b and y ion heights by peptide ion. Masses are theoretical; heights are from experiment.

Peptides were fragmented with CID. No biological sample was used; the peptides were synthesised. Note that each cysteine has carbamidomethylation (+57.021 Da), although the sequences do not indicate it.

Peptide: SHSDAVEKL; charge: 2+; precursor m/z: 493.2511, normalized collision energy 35
```
225.098 (70) b2
260.197 (22) y2
312.130 (8) b3
389.239 (11) y3
427.157 (42) b4
449.735 (25) y8++
498.194 (5) b5
559.345 (19) y5
597.263 (38) b6
674.372 (17) y6
726.305 (83) b7
761.404 (100) y7
854.400 (12) b8
```

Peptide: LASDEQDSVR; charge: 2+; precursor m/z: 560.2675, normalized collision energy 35
```
175.119 (5) y1
185.128 (12) b2
272.160 (4) b3
274.187 (4) y2
361.219 (13) y3
367.177 (3) y6++
387.187 (6) b4
424.691 (1) y7++
468.207 (40) y8++
476.246 (21) y4
503.725 (12) y9++
516.230 (7) b5
604.305 (26) y5
644.289 (4) b6
733.348 (20) y6
759.316 (7) b7
846.348 (1) b8
848.374 (16) y7
935.406 (100) y8
945.416 (4) b9
1006.444 (8) y9
```

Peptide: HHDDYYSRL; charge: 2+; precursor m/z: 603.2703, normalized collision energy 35
```
253.093 (3) b4++
275.125 (21) b2
390.152 (2) b3
416.156 (3) b6++
505.179 (10) b4
534.741 (100) y8++
537.723 (17) b8++
538.298 (9) y4
701.362 (18) y5
816.389 (14) y6
831.306 (4) b6
931.416 (47) y7
1068.474 (7) y8
```

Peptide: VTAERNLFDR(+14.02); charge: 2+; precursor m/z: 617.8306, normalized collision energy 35
```
189.135 (31) y1
201.123 (3) b2
272.160 (2) b3
304.162 (7) y2
336.177 (12) b6++
339.682 (3) y5++
392.719 (1) b7++
401.203 (5) b4
417.733 (38) y6++
451.230 (12) y3
466.253 (4) b8++
482.254 (2) y7++
517.773 (8) y8++
557.304 (9) b5
564.314 (13) y4
568.296 (12) y9++
671.347 (6) b6
678.357 (15) y5
784.431 (6) b7
834.458 (2) y6
931.500 (15) b8
1046.526 (100) b9
```

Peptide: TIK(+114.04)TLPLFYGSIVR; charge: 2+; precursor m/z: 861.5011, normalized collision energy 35
```
387.271 (3) y3
421.232 (1) y7++
457.277 (40) b3
474.303 (2) y4
477.774 (1) y8++
514.811 (2) b8++
526.300 (1) y9++
531.325 (8) y5
558.325 (5) b4
624.853 (1) b10++
668.369 (2) b11++
671.409 (23) b5
694.388 (12) y6
754.435 (75) y12++
768.461 (3) b6
774.445 (2) b13++
810.977 (3) y13++
841.457 (8) y7
881.545 (3) b7
954.541 (2) y8
1028.614 (5) b8
1051.594 (100) y9
1164.678 (19) y10
1191.677 (4) b9
1248.699 (1) b10
1265.725 (35) y11
1335.731 (16) b11
1507.863 (2) y12
1547.883 (2) b13
```